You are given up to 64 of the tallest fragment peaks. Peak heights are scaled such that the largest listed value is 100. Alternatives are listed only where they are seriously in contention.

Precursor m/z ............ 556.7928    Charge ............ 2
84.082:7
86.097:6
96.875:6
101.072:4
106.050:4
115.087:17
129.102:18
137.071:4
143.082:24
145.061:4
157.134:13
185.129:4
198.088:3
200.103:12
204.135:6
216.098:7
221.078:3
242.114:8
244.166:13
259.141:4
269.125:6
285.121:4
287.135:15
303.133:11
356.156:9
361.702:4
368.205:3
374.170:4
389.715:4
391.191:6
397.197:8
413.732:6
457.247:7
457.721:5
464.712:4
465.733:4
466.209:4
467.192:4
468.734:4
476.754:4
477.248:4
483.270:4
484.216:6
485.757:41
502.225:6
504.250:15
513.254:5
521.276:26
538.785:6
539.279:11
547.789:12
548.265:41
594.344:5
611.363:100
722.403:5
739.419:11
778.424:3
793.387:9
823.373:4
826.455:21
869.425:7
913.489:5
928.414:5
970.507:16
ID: AAGSSQPNRPK
Confidence: high, 99%
Runners-up: none
Elemental formula: C45H77N17O16
Monoisotopic mass: 1111.5734 Da
Neutral mass: 1111.571 Da
Termini: one end was not made by the enzyme
Residues whose order the peaks leave open: P7-R9, P10-K11
Peaks accounted for:
611.363	y5
485.757	y9^2
521.276	y10^2
143.082	b2
826.455	y7
129.102	y1-18
115.087	a2
970.507	y9
287.135	b4
244.166	y2
547.789	parent-18^2
200.103	b3
739.419	y6
356.156	b5-18
869.425	b9
216.098	internal SQ
457.247	y8^2
84.082	imm(K-17)
502.225	b6
484.216	b6-18
269.125	b4-18
413.732	y7^2
913.489	y8
361.702	y6-17^2
477.248	y9-17^2
101.072	imm(Q)
259.141	a4
476.754	y9-18^2
374.170	b5
145.061	internal GS
368.205	internal PNR
198.088	internal SQ-18

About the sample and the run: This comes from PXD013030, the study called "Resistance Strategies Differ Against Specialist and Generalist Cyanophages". The protease used was trypsin. Spectra were recorded on Q Exactive using HCD fragmentation.